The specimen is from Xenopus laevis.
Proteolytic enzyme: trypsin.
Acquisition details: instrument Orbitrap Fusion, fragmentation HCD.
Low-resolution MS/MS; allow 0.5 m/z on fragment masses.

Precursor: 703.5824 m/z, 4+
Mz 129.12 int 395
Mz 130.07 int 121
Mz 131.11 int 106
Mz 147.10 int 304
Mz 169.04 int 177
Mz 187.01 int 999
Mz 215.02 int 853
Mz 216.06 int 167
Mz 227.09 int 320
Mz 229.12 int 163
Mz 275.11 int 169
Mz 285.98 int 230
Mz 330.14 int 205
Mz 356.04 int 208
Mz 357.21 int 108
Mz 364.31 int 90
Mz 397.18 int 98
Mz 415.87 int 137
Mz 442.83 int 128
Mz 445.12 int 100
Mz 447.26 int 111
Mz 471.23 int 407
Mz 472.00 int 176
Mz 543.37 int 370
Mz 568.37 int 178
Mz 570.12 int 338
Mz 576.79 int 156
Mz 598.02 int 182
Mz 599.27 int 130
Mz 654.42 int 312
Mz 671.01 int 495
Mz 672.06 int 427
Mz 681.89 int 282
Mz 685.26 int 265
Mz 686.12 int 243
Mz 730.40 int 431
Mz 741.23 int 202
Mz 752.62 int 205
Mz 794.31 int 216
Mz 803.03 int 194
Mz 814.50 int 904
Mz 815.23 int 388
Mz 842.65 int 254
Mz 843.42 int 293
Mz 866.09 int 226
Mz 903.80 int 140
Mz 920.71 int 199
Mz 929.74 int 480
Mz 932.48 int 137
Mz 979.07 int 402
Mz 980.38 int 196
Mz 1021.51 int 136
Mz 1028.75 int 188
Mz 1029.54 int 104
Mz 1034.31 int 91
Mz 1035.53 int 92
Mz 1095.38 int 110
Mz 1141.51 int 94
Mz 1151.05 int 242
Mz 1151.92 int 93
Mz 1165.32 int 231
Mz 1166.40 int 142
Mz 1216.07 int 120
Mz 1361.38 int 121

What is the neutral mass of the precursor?
2810.300 Da. Working: subtract the proton mass 1.00728 from the m/z, then multiply by 4.

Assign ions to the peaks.
147.10 [y1 +K], 654.42 [y5], 1021.51 [y8 +EHT], 730.40 [y12^2+], 814.50 [y14^2+ +PA], 543.37 [y14^3+], 929.74 [y16^2+ +ET], 979.07 [y17^2+ +V], 215.02 [b2 +DV], 285.98 [b3 +A], 129.12 [y1-H2O], 1141.51 [y20-H2O^2+], 187.01 [a2], 1028.75 [y18^2+ or b19^2+]

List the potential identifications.
DVAPEEDVVETPAVSHDEHTHQEIK
Reliability: very strong, 99%

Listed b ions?
b2 and b3.

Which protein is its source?
Dihydrolipoamide acetyltransferase component of pyruvate dehydrogenase complex (XELAEV_18025465mg, A0A974D1Q3), residues 245 to 269 (shared; other genes: 3).

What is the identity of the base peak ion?
m/z 187.01 is labelled a2, which refers to the first 2 residues (DV), charge 1+, minus CO.